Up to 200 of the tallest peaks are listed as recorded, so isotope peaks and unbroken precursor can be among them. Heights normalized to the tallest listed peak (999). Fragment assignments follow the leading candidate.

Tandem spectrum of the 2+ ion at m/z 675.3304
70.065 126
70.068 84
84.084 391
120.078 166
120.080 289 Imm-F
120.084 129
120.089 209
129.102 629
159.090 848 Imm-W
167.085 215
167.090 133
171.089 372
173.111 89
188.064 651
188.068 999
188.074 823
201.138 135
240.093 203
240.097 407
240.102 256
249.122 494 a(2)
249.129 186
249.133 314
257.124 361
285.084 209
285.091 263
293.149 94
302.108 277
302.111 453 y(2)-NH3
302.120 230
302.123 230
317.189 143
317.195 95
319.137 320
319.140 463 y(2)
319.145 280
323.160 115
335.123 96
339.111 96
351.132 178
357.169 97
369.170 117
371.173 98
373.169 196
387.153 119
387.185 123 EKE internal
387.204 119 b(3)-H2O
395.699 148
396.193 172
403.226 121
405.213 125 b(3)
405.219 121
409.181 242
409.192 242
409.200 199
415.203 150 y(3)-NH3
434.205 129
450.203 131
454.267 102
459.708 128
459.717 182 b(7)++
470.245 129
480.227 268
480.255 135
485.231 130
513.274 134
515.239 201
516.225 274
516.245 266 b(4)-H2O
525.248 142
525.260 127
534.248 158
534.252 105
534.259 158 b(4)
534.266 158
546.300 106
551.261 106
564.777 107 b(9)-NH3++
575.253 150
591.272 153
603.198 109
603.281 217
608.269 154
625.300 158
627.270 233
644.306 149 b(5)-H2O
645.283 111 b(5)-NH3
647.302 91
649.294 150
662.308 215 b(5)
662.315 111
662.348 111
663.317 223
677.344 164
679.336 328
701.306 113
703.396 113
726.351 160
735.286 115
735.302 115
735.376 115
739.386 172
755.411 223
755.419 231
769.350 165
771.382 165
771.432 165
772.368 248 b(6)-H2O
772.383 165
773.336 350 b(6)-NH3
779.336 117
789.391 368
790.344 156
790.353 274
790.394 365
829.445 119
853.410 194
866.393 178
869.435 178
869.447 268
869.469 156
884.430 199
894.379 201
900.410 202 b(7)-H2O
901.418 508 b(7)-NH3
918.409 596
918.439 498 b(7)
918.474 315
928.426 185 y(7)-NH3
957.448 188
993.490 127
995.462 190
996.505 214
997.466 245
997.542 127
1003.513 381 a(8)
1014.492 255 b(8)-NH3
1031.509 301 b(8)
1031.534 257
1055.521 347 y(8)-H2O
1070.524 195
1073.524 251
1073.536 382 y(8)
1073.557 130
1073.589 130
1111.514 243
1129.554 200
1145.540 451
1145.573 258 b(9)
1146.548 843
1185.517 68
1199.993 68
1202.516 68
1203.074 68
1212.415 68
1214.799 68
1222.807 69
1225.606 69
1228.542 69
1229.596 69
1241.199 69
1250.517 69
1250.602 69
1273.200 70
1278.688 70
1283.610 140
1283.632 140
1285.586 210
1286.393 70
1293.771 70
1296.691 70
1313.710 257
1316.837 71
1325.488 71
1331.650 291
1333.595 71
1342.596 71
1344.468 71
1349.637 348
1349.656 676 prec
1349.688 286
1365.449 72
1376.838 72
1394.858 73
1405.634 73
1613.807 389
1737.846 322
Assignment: FEKEQQQLNW 99%
Share of listed intensity explained: 23%; Backbone bonds with an ion: 7 of 9; Source protein: Integrin beta-7 (ITGB7, P26010); Protein positions: 761-770; Protein's organism: Homo sapiens; Precursor neutral mass: 1348.646 Da; Order taken from the database: F1-E2

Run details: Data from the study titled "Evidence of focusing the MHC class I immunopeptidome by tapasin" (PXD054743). In terms of species, the sample is from Homo sapiens. Sample conditions: strain: LCL 721.220; material: B-lymphoblast cell line; genotype: HLA-B*44:02 with tapasin; extract: MHC class I immunoaffinity purified peptides, acid eluted; fraction: 6. Enzyme: none (no digestion step). Instrument used: TripleTOF 5600.